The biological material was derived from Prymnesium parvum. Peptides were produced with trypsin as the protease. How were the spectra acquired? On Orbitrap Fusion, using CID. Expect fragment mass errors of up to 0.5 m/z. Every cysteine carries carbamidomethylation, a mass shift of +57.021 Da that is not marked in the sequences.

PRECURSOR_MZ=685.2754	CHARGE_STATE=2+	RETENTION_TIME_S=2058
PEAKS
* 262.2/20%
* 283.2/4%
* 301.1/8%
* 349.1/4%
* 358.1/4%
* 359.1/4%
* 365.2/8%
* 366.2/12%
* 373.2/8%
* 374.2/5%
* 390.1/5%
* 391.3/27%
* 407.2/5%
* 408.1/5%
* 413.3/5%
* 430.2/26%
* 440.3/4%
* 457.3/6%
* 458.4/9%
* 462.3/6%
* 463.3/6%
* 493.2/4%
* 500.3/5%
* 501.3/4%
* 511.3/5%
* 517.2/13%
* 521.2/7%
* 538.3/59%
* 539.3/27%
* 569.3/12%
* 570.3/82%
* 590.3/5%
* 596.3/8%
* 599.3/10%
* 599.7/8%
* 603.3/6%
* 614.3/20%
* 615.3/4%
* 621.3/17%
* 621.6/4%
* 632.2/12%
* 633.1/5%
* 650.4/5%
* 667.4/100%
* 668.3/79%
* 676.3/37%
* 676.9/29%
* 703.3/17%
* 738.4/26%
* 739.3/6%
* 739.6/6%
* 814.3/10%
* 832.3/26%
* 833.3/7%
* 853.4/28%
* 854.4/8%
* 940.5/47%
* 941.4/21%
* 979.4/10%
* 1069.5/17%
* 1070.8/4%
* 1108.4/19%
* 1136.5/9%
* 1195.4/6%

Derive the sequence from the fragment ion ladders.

With m/z 685.2754 and charge 2+, the precursor has a neutral mass of 1368.536 Da.

The y series goes from the C-terminus, and its starting value is water plus a proton (19.018):
y2 262.2: +243.2 = a gap (could be D + K/Q, or E + N, or G + W, or R + S, in either order)
y3 391.3: +129.1 = E
y4 538.3: +147.0 = F
y5 667.4: +129.1 = E
y6 738.4: +71.0 = A
y7 853.4: +115.0 = D
y8 940.5: +87.1 = S
y9 1069.5: +129.0 = E
Between the last y ion and the whole peptide (MH+): 300.0 = a gap (could be H + Y, or N + W, in either order)

b ions in order from the N-terminus, measured from a proton (1.007):
b 301.1: +300.1 = a gap (could be H + Y, or N + W, in either order)
b 430.2: +129.1 = E
b 517.2: +87.0 = S
b 632.2: +115.0 = D
b 703.3: +71.1 = A
b 832.3: +129.0 = E
b 979.4: +147.1 = F
b 1108.4: +129.0 = E
b 1195.4: +87.0 = S
From the end of the b ladder to the whole peptide (MH+, less water): 156.1 = R

The steps fix [300.1]ESDAEFESR, where a mass stands for residues that they leave open.

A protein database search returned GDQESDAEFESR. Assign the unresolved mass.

300.1 Da is GDQ, whose residues add up to 300.107.
Its calculated mass is 1368.543 Da, and the precursor gives 1368.536.

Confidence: 0.99
Peaks accounted for: 262.2 [y2], 283.2 [b3-H2O], 301.1 [b3], 373.2 [y3-H2O], 391.3 [y3], 413.3 [b4-NH3], 430.2 [b4], 500.3 [b5-NH3], 517.2 [b5], 521.2 [y4-NH3], 538.3 [y4], 539.3 [y4 iso1], 599.3 [y10++], 614.3 [b6-H2O], 632.2 [b6], 633.1 [b6 iso1], 650.4 [y5-NH3], 667.4 [y5], 676.3 [p-H2O++], 703.3 [b7], 738.4 [y6], 739.3 [y6 iso1], 814.3 [b8-H2O], 832.3 [b8], 833.3 [b8 iso1], 853.4 [y7], 854.4 [y7 iso1], 940.5 [y8], 941.4 [y8 iso1], 979.4 [b9], 1069.5 [y9], 1108.4 [b10], 1195.4 [b11]